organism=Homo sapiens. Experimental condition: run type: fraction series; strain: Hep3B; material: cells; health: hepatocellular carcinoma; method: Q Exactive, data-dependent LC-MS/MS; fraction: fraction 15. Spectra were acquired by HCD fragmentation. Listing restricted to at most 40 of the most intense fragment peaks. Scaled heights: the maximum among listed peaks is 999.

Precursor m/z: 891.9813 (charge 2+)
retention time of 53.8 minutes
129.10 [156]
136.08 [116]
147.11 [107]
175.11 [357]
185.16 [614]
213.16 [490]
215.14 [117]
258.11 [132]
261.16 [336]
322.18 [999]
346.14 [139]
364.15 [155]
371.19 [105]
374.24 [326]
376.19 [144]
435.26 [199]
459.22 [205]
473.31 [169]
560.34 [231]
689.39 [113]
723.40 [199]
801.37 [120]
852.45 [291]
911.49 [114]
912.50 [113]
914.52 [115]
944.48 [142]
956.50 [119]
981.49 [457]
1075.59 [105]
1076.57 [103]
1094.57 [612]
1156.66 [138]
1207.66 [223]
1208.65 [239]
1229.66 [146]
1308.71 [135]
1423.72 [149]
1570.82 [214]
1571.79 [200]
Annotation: 147.11 y1 +K, 261.16 y2 +N, 374.24 y3 +L, 473.31 y4 +V, 560.34 y5 +S, 723.40 y6 +Y, 852.45 y7 +E, 981.49 y8 +E, 1094.57 y9 +L, 1207.66 y10 +L, 1308.71 y11 +T, 1570.82 y13 +FD, 213.16 b2 +VL, 689.39 b6, 129.10 y1-H2O, 1076.57 y9-H2O, 185.16 a2, 215.14 int TL, 346.14 int FDT-H2O, 364.15 int FDT, 376.19 int LFD, 136.08 Y immonium, 1208.65 y10 13C
Likeliest peptide: VLFDTLLEEYSVLNK
Certainty: 0.99
Mods: none
Explained intensity: 62%
Protein match: CAAX prenyl protease 1 homolog (ZMPSTE24, O75844)
Location: 278-292
Species: Homo sapiens
Precursor neutral mass: 1781.948 Da